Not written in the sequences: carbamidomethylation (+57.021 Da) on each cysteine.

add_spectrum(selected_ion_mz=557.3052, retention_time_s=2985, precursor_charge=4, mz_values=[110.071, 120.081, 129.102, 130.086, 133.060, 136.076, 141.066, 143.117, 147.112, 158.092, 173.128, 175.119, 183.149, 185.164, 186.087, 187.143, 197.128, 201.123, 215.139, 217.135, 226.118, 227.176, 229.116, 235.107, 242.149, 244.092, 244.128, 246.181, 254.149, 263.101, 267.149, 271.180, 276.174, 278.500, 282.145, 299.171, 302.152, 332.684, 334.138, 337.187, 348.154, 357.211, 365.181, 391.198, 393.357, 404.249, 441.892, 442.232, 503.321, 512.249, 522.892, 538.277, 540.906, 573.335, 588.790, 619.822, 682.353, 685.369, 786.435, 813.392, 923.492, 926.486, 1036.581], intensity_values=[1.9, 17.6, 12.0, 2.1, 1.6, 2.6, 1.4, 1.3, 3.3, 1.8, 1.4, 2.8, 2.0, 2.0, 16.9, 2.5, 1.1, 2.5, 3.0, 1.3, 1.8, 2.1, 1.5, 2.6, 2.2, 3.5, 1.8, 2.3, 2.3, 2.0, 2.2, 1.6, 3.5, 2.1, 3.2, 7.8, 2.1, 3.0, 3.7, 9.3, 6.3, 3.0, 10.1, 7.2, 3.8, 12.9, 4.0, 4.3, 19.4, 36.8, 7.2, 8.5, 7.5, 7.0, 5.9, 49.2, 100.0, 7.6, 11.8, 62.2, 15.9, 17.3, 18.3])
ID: KVSDTIAAHLSDLGSDLVSAVK (0.90)
PTMs: none | Chemical formula: C96H164N26O34 | Precursor error: +0.6 ppm | Matched intensity: 27% | Bond coverage: 8 of 21 | Neutral mass: 2225.192 Da | Stretches of unproven order: K1-A8, S11-D12, L13-L17, S19-A20
Marked peaks: 619.822 b12²⁺, 503.321 y5, 1036.581 b10, 923.492 b9, 404.249 y4, 129.102 y1-H2O, 786.435 b8, 147.112 y1, 357.211 y7-H2O²⁺, 246.181 y2, 130.086 y1-NH3, 110.071 imm. H

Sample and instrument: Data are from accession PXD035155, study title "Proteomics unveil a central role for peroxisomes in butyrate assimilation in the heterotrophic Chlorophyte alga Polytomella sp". Sampled organism(s): Polytomella sp. SAG 198.80. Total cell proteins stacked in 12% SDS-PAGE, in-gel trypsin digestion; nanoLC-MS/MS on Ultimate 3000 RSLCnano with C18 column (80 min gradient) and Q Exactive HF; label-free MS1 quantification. Sample conditions: strain: SAG 198.80; material: cells; medium: HBP medium with butyrate (1 gC/L); time: exponential growth phase. Protein cleavage by trypsin. Acquisition was done on Q Exactive HF.